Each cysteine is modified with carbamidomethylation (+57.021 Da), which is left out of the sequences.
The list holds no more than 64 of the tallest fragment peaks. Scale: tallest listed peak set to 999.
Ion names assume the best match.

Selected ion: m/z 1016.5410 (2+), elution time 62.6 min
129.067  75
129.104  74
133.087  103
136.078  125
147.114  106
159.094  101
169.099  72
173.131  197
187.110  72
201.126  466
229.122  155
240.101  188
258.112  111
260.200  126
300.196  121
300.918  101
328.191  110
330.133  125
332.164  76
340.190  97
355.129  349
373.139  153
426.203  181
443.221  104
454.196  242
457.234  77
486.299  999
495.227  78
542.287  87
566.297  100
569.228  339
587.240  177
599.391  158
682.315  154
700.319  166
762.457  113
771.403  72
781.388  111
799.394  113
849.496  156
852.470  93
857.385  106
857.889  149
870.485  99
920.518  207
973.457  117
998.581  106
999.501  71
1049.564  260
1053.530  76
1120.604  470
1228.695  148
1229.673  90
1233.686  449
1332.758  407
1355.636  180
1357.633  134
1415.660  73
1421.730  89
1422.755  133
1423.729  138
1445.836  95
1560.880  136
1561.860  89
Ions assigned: [(147.114, "y1 +K"), (260.200, "y2 +L"), (486.299, "y4 +PE"), (599.391, "y5 +L"), (762.457, "y6 +Y"), (920.518, "y8 +AS"), (1049.564, "y9 +E"), (1120.604, "y10 +A"), (1233.686, "y11 +L"), (1332.758, "y12 +V"), (1445.836, "y13 +I"), (1560.880, "y14 +D"), (258.112, "b2 +EQ"), (373.139, "b3 +D"), (587.240, "b5 +VD"), (700.319, "b6 +I"), (799.394, "b7 +V"), (129.104, "y1-H2O"), (240.101, "b2-H2O"), (355.129, "b3-H2O"), (454.196, "b4-H2O"), (569.228, "b5-H2O"), (682.315, "b6-H2O"), (781.388, "b7-H2O"), (201.126, "int. DI-CO"), (229.122, "int. DI"), (328.191, "int. VDI"), (330.133, "int. DVD"), (340.190, "int. LPE"), (443.221, "int. DVDI"), (136.078, "immonium Y")]
Call: EQDVDIVLAEASYLPELK (prob. 99%)
Mods: none
Monoisotopic mass: 2031.0412 Da
Error: +12.9 ppm
Intensity explained: 66%
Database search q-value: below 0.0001
Observed mass: 2031.067 Da
Residues the ladder does not order: E1-Q2, A11-S12, P15-E16

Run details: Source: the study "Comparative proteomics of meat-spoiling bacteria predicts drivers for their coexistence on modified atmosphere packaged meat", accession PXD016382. Sample conditions: material: bacterial cells; medium: meat simulation medium; time: exponential growth phase. Digestion of the proteins employed trypsin. Instrument: Q Exactive HF-X; fragmentation: HCD.